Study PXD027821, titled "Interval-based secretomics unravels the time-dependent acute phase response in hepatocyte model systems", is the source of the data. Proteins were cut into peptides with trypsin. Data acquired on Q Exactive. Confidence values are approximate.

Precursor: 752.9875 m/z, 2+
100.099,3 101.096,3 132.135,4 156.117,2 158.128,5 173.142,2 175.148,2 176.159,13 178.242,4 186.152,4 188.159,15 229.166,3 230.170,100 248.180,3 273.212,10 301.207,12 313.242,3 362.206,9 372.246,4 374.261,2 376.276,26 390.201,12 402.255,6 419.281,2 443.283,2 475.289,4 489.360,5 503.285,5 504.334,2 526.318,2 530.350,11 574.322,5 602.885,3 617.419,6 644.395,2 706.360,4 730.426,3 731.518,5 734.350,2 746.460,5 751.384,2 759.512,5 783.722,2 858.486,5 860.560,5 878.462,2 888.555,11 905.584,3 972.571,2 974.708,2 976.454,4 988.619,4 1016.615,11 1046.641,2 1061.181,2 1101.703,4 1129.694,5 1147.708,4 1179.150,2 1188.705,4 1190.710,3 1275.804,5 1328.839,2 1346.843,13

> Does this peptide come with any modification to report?
Yes. Modification entry: a TMT 6/10/11-plex tag on the N-terminus, a TMT 6/10/11-plex tag on K3 and a TMT 6/10/11-plex tag on K7.

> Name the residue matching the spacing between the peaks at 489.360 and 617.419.
Gap 128.059: glutamine (Q), residue mass 128.059.

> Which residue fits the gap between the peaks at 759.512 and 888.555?
The residue mass of glutamate (E) is 129.043, which matches the gap of 129.043.

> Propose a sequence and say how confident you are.
[TMT6plex]-ATK[TMT6plex]EQLK[TMT6plex] - 99%

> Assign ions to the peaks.
ion	m/z
y1	376.276
y2	489.360
y3	617.419
y4	746.460
y6 2+	602.885
b1	301.207
b2	402.255
b3	759.512
b4	888.555
b5	1016.615
b6	1129.694
a1	273.212
a2	374.261
a3	731.518
a4	860.560
a5	988.619
a6	1101.703
whole tag	230.170

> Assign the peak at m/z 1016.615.
The peak at m/z 1016.615 is b5: the first 5 residues (ATKEQ), charge 1+.

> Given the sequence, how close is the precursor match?
From the calculated m/z, 752.9869, an error of +0.8 ppm follows.

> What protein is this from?
Albumin (ALB, P02768), residues 563 to 569.

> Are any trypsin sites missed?
The count is 1, after K3.